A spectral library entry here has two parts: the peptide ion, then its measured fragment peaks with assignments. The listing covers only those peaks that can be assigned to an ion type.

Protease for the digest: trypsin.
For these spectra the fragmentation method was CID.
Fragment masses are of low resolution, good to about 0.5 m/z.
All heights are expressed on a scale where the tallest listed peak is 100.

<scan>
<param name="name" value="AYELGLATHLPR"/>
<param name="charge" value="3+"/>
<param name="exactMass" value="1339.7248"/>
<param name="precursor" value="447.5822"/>
<mass_to_charge>136.06 207.03 234.98 347.75 364.03 365.00 404.39 432.60 477.09 478.02 489.17 544.89 553.65 635.23</mass_to_charge>
<ab>7 24 20 3 7 2 3 27 5 1 26 12 100 5</ab>
<assignment>"imm. Y" "a2+" "b2+" "y6++" "b3+" "b3+ isotope" "y7++" "y8++" "b4+" "b4+ isotope" "y9++" "y10-H2O++" "y10++" "y11++"</assignment>
</scan>
How sure: confident

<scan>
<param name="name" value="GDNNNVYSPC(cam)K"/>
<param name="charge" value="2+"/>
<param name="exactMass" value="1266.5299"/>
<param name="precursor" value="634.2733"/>
<mass_to_charge>404.11 405.03 491.03 492.01 596.10 614.05 625.33 626.05 654.02 654.88 753.09 759.04 777.01 777.94 847.02</mass_to_charge>
<ab>75 18 100 34 14 53 96 58 70 36 21 15 30 15 12</ab>
<assignment>"y3+" "y3+ isotope" "y4+" "y4+ isotope" "b6-H2O+" "b6+" "parent-H2O++" "parent-NH3++" "y5+" "y5+ isotope" "y6+" "b7-H2O+" "b7+" "b7+ isotope" "b8-NH3+"</assignment>
</scan>
How sure: confident